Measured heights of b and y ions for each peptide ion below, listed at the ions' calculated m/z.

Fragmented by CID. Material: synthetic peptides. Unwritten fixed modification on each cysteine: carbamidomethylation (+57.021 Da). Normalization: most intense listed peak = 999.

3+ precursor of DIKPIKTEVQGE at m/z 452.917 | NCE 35
> 148.060 ... 102 "y1"
> 205.082 ... 316 "y2"
> 229.118 ... 134 "b2"
> 284.179 ... 4 "b5^2"
> 333.140 ... 72 "y3"
> 348.226 ... 124 "b6^2"
> 357.213 ... 43 "b3"
> 398.750 ... 93 "b7^2"
> 432.209 ... 174 "y4"
> 452.243 ... 1 "y8^2"
> 454.266 ... 1 "b4"
> 463.271 ... 122 "b8^2"
> 500.769 ... 6 "y9^2"
> 512.805 ... 238 "b9^2"
> 561.251 ... 13 "y5"
> 564.817 ... 188 "y10^2"
> 567.350 ... 155 "b5"
> 576.835 ... 999 "b10^2"
> 605.346 ... 609 "b11^2"
> 621.359 ... 6 "y11^2"
> 662.299 ... 48 "y6"
> 695.445 ... 7 "b6"
> 790.394 ... 5 "y7"
> 796.493 ... 114 "b7"
> 925.535 ... 23 "b8"
> 1024.604 ... 2 "b9"

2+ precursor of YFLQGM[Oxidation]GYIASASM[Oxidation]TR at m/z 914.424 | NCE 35
> 276.167 ... 19 "y2"
> 311.139 ... 98 "b2"
> 423.202 ... 65 "y3"
> 424.223 ... 51 "b3"
> 508.247 ... 39 "y9^2"
> 510.234 ... 240 "y4"
> 552.282 ... 79 "b4"
> 581.271 ... 246 "y5"
> 609.303 ... 54 "b5"
> 610.276 ... 30 "y11^2"
> 638.787 ... 46 "y12^2"
> 668.303 ... 724 "y6"
> 702.816 ... 196 "y13^2"
> 739.340 ... 999 "y7"
> 756.339 ... 180 "b6"
> 759.358 ... 686 "y14^2"
> 813.360 ... 68 "b7"
> 832.892 ... 80 "y15^2"
> 852.424 ... 584 "y8"
> 976.423 ... 240 "b8"
> 1015.488 ... 145 "y9"
> 1072.509 ... 563 "y10"
> 1089.507 ... 429 "b9"
> 1160.544 ... 421 "b10"
> 1219.545 ... 165 "y11"
> 1247.577 ... 104 "b11"
> 1276.566 ... 785 "y12"
> 1318.614 ... 125 "b12"
> 1404.625 ... 202 "y13"
> 1405.646 ... 68 "b13"
> 1517.709 ... 41 "y14"
> 1552.681 ... 63 "b14"
> 1653.729 ... 44 "b15"
> 1664.777 ... 4 "y15"

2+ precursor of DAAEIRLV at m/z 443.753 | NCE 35
> 187.071 ... 295 "b2"
> 231.170 ... 70 "y2"
> 258.108 ... 251 "b3"
> 315.203 ... 14 "y5^2"
> 328.672 ... 14 "b6^2"
> 350.721 ... 259 "y6^2"
> 385.214 ... 77 "b7^2"
> 386.240 ... 23 "y7^2"
> 387.151 ... 759 "b4"
> 387.271 ... 759 "y3"
> 500.235 ... 999 "b5"
> 500.355 ... 999 "y4"
> 629.398 ... 521 "y5"
> 656.336 ... 123 "b6"
> 700.435 ... 560 "y6"
> 769.420 ... 124 "b7"
> 771.472 ... 3 "y7"

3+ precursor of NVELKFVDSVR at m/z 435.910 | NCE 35
> 175.119 ... 15 "y1"
> 181.113 ... 2 "y3^2"
> 214.119 ... 163 "b2"
> 238.627 ... 11 "y4^2"
> 274.187 ... 8 "y2"
> 288.161 ... 11 "y5^2"
> 292.674 ... 5 "b5^2"
> 343.161 ... 29 "b3"
> 361.219 ... 46 "y3"
> 361.695 ... 46 "y6^2"
> 366.208 ... 8 "b6^2"
> 415.742 ... 33 "b7^2"
> 425.743 ... 63 "y7^2"
> 456.245 ... 15 "b4"
> 473.256 ... 15 "b8^2"
> 476.246 ... 111 "y4"
> 482.285 ... 155 "y8^2"
> 516.772 ... 8 "b9^2"
> 546.806 ... 999 "y9^2"
> 566.306 ... 3 "b10^2"
> 575.315 ... 21 "y5"
> 584.340 ... 11 "b5"
> 596.340 ... 59 "y10^2"
> 722.383 ... 21 "y6"
> 731.409 ... 18 "b6"
> 830.477 ... 4 "b7"
> 850.478 ... 1 "y7"
> 945.504 ... 1 "b8"
> 963.562 ... 1 "y8"

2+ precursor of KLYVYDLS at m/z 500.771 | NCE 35
> 219.134 ... 86 "y2"
> 242.186 ... 53 "b2"
> 334.161 ... 94 "y3"
> 334.194 ... 94 "b5^2"
> 405.250 ... 106 "b3"
> 448.250 ... 523 "b7^2"
> 504.318 ... 13 "b4"
> 596.293 ... 92 "y5"
> 667.381 ... 336 "b5"
> 759.356 ... 60 "y6"
> 782.408 ... 612 "b6"
> 872.440 ... 4 "y7"
> 895.492 ... 999 "b7"

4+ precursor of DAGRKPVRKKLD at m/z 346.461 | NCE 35
> 134.045 ... 28 "y1"
> 176.768 ... 1 "b5^3"
> 187.071 ... 40 "b2"
> 188.116 ... 5 "y3^2"
> 200.601 ... 3 "b4^2"
> 209.119 ... 2 "b6^3"
> 220.478 ... 1 "y5^3"
> 242.142 ... 4 "b7^3"
> 244.093 ... 2 "b3"
> 247.129 ... 22 "y2"
> 252.163 ... 3 "y4^2"
> 253.501 ... 3 "y6^3"
> 264.648 ... 4 "b5^2"
> 285.852 ... 89 "y7^3"
> 294.175 ... 12 "b8^3"
> 330.214 ... 7 "y5^2"
> 375.224 ... 11 "y3"
> 379.572 ... 63 "b10^3"
> 379.748 ... 63 "y6^2"
> 380.584 ... 12 "y9^3"
> 399.591 ... 999 "y10^3"
> 417.267 ... 111 "b11^3"
> 423.270 ... 570 "y11^3"
> 428.274 ... 232 "y7^2"
> 492.322 ... 12 "y8^2"
> 503.319 ... 7 "y4"
> 504.807 ... 5 "b9^2"
> 528.289 ... 13 "b5"
> 568.854 ... 8 "b10^2"
> 570.372 ... 1 "y9^2"
> 598.883 ... 1 "y10^2"
> 625.342 ... 1 "b6"
> 625.396 ... 1 "b11^2"
> 659.420 ... 1 "y5"
> 724.410 ... 1 "b7"
> 758.488 ... 1 "y6"

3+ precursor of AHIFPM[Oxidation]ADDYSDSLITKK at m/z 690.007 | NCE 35
> 209.103 ... 131 "b2"
> 235.132 ... 1 "b4^2"
> 245.173 ... 6 "y4^2"
> 275.208 ... 6 "y2"
> 283.658 ... 6 "b5^2"
> 322.187 ... 196 "b3"
> 345.231 ... 46 "y6^2"
> 357.176 ... 24 "b6^2"
> 376.255 ... 42 "y3"
> 392.694 ... 6 "b7^2"
> 402.745 ... 3 "y7^2"
> 446.261 ... 14 "y8^2"
> 450.208 ... 2 "b8^2"
> 469.256 ... 110 "b4"
> 489.340 ... 57 "y4"
> 507.721 ... 11 "b9^2"
> 527.793 ... 73 "y9^2"
> 566.309 ... 15 "b5"
> 585.306 ... 108 "y10^2"
> 589.253 ... 22 "b10^2"
> 602.424 ... 18 "y5"
> 632.769 ... 26 "b11^2"
> 642.820 ... 28 "y11^2"
> 678.338 ... 262 "y12^2"
> 713.344 ... 38 "b6"
> 733.798 ... 13 "b13^2"
> 751.856 ... 16 "y13^2"
> 784.381 ... 15 "b7"
> 790.340 ... 9 "b14^2"
> 800.382 ... 579 "y14^2"
> 804.483 ... 52 "y7"
> 846.882 ... 28 "b15^2"
> 873.916 ... 739 "y15^2"
> 891.515 ... 101 "y8"
> 897.406 ... 16 "b16^2"
> 899.408 ... 59 "b8"
> 930.458 ... 999 "y16^2"
> 961.454 ... 17 "b17^2"
> 1014.435 ... 75 "b9"
> 1054.578 ... 49 "y9"
> 1169.605 ... 28 "y10"
> 1177.498 ... 6 "b10"
> 1264.530 ... 1 "b11"
> 1284.632 ... 9 "y11"
> 1355.669 ... 9 "y12"
> 1379.557 ... 18 "b12"
> 1466.589 ... 2 "b13"
> 1502.704 ... 1 "y13"
> 1579.673 ... 4 "b14"
> 1599.757 ... 3 "y14"
> 1692.757 ... 1 "b15"

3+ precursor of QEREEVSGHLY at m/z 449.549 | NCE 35
> 182.081 ... 315 "y1"
> 207.608 ... 6 "b3^2"
> 245.126 ... 9 "y4^2"
> 258.108 ... 20 "b2"
> 272.130 ... 14 "b4^2"
> 288.642 ... 170 "y5^2"
> 295.165 ... 255 "y2"
> 336.651 ... 106 "b5^2"
> 338.177 ... 139 "y6^2"
> 386.185 ... 131 "b6^2"
> 414.210 ... 53 "b3"
> 429.701 ... 50 "b7^2"
> 432.224 ... 248 "y3"
> 458.212 ... 6 "b8^2"
> 467.219 ... 30 "y8^2"
> 489.246 ... 204 "y4"
> 526.741 ... 278 "b9^2"
> 543.252 ... 24 "b4"
> 545.270 ... 70 "y9^2"
> 576.278 ... 999 "y5"
> 583.283 ... 191 "b10^2"
> 609.791 ... 48 "y10^2"
> 672.295 ... 75 "b5"
> 675.346 ... 140 "y6"
> 771.363 ... 16 "b6"
> 804.389 ... 8 "y7"
> 858.395 ... 2 "b7"
> 915.417 ... 3 "b8"
> 933.431 ... 1 "y8"